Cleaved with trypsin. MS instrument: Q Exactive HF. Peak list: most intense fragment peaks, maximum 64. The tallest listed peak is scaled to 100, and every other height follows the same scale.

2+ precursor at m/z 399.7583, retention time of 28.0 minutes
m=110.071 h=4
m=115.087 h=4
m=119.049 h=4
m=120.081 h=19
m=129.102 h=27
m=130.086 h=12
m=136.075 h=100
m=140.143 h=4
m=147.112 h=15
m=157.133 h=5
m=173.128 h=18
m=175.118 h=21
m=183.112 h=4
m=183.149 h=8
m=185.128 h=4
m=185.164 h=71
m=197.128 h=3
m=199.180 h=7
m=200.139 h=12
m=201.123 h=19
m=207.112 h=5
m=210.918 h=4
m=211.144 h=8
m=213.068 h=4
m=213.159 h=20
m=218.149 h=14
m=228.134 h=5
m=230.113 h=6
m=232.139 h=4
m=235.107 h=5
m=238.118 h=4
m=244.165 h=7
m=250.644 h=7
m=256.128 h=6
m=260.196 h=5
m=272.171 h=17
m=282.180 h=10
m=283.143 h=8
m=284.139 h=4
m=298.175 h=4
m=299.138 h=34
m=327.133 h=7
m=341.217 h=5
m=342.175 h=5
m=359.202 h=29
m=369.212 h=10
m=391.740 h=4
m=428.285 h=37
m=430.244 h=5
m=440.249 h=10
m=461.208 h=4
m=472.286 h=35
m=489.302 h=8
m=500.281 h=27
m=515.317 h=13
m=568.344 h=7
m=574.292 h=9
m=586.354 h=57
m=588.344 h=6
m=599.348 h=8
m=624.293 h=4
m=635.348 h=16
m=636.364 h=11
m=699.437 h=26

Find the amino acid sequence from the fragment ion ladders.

The precursor, m/z 399.7583 with charge state 2+, has neutral mass 797.502 Da.

y series read C-terminus first; origin at water plus a proton (19.018):
y1 147.112: +128.094 = K
y2 218.149: +71.037 = A
y4 428.285: +210.136 = possibly L/I + P
y5 515.317: +87.032 = S
y6 586.354: +71.037 = A
y7 699.437: +113.083 = L/I
Going from the last y ion to the whole peptide (MH+): 99.07 = V

These singly charged ions give only part of the sequence: VLAS<gap 210.136>AK. L = Leu or Ile.

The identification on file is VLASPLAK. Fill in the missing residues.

The gap of 210.136 is PL, calculated 210.137.
Total: 797.501 Da calculated, 797.502 Da from the precursor.

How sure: high, 99%
Labelled peaks: 129.102 y1-H2O; 130.086 y1-NH3; 147.112 y1; 185.164 a2; 200.139 y2-H2O; 201.123 y2-NH3; 213.159 b2; 218.149 y2; 238.118 internal-ASP-H2O; 256.128 internal-ASP; 282.180 internal-PLA; 298.175 internal-SPL; 341.217 y7-H2O++; 369.212 internal-LASP; 428.285 y4; 515.317 y5; 568.344 y6-H2O; 586.354 y6; 699.437 y7